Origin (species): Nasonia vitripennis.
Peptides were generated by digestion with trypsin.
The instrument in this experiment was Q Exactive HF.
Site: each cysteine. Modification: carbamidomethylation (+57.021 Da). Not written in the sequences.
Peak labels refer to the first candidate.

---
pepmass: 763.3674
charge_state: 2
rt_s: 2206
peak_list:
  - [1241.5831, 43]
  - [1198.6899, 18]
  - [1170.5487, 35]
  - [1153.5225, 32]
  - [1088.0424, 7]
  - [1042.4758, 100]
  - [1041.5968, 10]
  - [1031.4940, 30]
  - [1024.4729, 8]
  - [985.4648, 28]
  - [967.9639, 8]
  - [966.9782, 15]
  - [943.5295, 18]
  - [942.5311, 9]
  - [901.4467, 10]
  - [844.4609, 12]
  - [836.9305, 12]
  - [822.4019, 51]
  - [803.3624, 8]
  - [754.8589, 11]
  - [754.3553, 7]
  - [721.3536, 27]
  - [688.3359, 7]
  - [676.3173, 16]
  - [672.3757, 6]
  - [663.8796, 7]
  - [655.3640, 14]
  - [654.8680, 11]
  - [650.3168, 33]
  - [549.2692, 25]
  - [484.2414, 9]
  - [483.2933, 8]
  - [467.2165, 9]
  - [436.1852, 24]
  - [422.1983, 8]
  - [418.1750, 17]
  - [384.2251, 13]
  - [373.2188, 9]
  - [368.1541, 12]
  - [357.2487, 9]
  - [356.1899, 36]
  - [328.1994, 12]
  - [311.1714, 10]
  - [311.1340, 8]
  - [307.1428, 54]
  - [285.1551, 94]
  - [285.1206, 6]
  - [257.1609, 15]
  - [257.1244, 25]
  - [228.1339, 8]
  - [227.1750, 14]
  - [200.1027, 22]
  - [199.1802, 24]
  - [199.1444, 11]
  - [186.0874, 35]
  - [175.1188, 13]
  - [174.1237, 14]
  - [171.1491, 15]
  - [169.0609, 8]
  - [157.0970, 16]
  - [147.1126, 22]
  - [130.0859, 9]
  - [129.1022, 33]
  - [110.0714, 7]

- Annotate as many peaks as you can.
  147.1126: y_1+, 307.1428: y_2+, 436.1852: y_3+, 549.2692: y_4+, 650.3168: y_5+, 721.3536: y_6+, 822.4019: y_7+, 985.4648: y_8+, 1170.5487: y_10+, 1241.5831: y_11+, 157.0970: b_2+, 285.1551: b_3+, 356.1899: b_4+, 130.0859: y_1-NH3+, 418.1750: y_3-H2O+, 1024.4729: y_9-H2O+, 1153.5225: y_10-NH3+, 676.3173: y_12-H2O++, 129.1022: a_2+, 257.1609: a_3+, 328.1994: a_4+, 754.8589: precursor-NH3++, 186.0874: int GQ, 200.1027: int QA, 257.1244: int GQA

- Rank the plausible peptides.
  VGQAQGYTATLECK (prob. 99%)
Apparently also in the isolation window: VVQGVVVDDAGKPLK, charge 2, m/z 762.44; its peaks: 199.1444: b_2+, 357.2487: y_3+, 384.2251: b_4+, 483.2933: b_5+, 1041.5968: y_10+